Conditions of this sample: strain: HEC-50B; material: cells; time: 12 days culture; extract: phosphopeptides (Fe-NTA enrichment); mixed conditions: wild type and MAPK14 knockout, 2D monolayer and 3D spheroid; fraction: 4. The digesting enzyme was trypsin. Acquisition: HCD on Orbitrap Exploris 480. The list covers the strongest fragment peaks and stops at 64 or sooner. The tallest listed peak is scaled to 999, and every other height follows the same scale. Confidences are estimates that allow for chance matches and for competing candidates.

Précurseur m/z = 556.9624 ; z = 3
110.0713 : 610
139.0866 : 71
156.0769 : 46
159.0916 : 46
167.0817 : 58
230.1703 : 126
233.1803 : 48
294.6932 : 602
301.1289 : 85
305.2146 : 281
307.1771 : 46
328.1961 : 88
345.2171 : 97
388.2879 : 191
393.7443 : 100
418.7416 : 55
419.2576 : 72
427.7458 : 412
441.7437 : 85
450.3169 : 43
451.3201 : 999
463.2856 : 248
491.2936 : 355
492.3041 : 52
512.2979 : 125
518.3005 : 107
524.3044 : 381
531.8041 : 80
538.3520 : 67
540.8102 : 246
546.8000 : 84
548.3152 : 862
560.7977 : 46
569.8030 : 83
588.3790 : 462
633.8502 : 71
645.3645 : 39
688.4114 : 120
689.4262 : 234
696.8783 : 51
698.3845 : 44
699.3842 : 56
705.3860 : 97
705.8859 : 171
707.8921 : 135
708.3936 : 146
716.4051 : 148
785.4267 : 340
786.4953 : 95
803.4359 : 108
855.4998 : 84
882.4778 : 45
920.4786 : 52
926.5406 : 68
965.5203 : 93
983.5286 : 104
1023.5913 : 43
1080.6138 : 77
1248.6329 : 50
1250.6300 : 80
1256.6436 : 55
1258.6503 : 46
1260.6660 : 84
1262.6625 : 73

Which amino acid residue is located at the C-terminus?
Lysine, i.e. K.

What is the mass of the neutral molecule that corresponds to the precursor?
Using (m/z − 1.00728) × 3, the mass is 1667.865 Da.

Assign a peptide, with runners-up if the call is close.
(tmtpro)-WGPAS(ph)PTHK(tmtpro)
Conf.: 99%

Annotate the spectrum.
* 451.32 = y1
* 548.32 = b2
* 110.07 = imm H
* 294.69 = y2^2+
* 588.38 = y2
* 524.30 = precursor-H3PO4^3+
* 491.29 = b1
* 785.43 = b5-H3PO4
* 305.21 = intact tag
* 540.81 = y8-H3PO4^2+
* 689.43 = y3
* 716.41 = b4
* 512.30 = y7-H3PO4^2+
* 688.41 = a4
* 983.53 = b7-H3PO4
* 393.74 = y4^2+
* 345.22 = y3^2+
* 855.50 = y5-H3PO4
* 1080.61 = y8-H3PO4
* 926.54 = y6-H3PO4
* 159.09 = imm W
* 560.80 = b8-H3PO4^2+
* 882.48 = b6-H3PO4
* 1023.59 = y7-H3PO4
* 645.36 = b3

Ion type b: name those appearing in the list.
b1, b2, b3 and b4.

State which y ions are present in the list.
y1, y2, y3 and y4.